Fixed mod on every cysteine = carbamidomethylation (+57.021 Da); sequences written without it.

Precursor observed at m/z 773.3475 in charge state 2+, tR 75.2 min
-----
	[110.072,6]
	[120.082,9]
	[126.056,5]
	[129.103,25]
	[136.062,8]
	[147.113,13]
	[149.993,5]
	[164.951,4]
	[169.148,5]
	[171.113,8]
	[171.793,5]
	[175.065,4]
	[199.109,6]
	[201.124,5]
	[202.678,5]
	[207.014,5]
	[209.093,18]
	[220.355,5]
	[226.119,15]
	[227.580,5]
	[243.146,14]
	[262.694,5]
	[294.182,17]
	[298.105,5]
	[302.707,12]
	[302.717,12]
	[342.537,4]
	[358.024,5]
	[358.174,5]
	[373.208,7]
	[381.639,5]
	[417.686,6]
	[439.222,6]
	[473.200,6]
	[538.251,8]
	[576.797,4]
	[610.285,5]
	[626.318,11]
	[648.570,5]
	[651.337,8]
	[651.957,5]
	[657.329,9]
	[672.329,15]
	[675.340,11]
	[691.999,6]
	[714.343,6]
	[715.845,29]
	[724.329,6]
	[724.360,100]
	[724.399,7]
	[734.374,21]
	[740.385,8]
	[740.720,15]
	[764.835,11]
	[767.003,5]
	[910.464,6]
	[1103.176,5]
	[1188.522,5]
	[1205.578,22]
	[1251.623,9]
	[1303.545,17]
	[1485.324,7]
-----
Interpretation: NKDDQIT(ph)LDEFK
Certainty: very high, 99%
Modified residues: phosphorylation on T7; Elemental formula: C63H101N16O27P; Calculated monoisotopic mass: 1544.6760 Da; Precursor error: +2.9 ppm; Share of listed intensity explained: 48%; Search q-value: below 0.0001; From protein: Visinin-like protein 1 (VSNL1, P62760); Residues: 161-172; Neutral mass: 1544.680 Da; Order not fixed by the main ion series: N1-K2, Q5-I6, D9-E10
Fragment matches: 120.082 = F immonium, 129.103 = y1-H2O, 147.113 = y1, 226.119 = b2-NH3, 243.146 = b2, 294.182 = y2, 358.174 = b3, 473.200 = b4, 538.251 = y4, 651.337 = y5, 714.343 = b6, 724.360 = prec-H3PO4 2+, 734.374 = y6-H3PO4, 764.835 = prec-NH3 2+, 910.464 = b8-H3PO4, 1188.522 = y9, 1205.578 = y10-H3PO4, 1303.545 = y10

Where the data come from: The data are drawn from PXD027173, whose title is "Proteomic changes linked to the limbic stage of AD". Sample species: Homo sapiens. The sample: material: brain tissue, perirhinal cortex; clinical group: Alzheimer's disease (Braak stage III-IV); extract: Fe(III)-IMAC phosphopeptide enrichment. The proteins had been digested by trypsin. Run on Q Exactive HF, fragmented with HCD.